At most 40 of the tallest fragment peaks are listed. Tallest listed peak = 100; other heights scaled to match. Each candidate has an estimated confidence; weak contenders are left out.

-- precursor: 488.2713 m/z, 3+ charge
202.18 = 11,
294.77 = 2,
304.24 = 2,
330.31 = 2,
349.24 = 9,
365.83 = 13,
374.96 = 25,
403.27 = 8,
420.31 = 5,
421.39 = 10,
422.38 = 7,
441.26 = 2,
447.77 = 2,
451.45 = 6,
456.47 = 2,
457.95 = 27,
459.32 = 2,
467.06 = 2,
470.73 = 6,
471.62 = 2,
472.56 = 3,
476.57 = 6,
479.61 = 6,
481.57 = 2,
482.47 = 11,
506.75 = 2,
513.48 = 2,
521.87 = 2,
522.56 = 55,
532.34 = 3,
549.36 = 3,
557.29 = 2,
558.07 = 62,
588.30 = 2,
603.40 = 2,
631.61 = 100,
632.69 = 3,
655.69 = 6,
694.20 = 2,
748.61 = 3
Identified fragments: y9++ (631.61), y8++ (558.07), y7++ (522.56), y6++ (457.95), y4++ (365.83), b2+ (202.18), precursor-H2O+++ (482.47), y9+++ (421.39), b3+ (349.24), y1+ (451.45), b4+ (420.31), b5+ (549.36), b5-NH3+ (532.34), y7-H2O++ (513.48), y3++ (330.31)
Putative IDs:
- SNFAEALAAHK[TMTpro] [confident, 99%]
Modified residues: a TMTpro tag on K11
Molecular formula: C59[13C]7H104N16[15N]2O19
Theoretical neutral mass: 1461.7901 Da
Precursor mass error: +1.4 ppm
Bond coverage: 7 of 10
Protein: Protein disulfide-isomerase (P4HB, P07237)
Protein positions: 32-42

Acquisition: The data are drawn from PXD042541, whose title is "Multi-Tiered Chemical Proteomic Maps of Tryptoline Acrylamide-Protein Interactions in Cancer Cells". Species sampled: Homo sapiens. Recorded for this sample: strain: Ramos; material: cells. Enzymatic digestion was performed using trypsin. Fragmentation used: CID. Expect fragment mass errors of up to 0.5 m/z.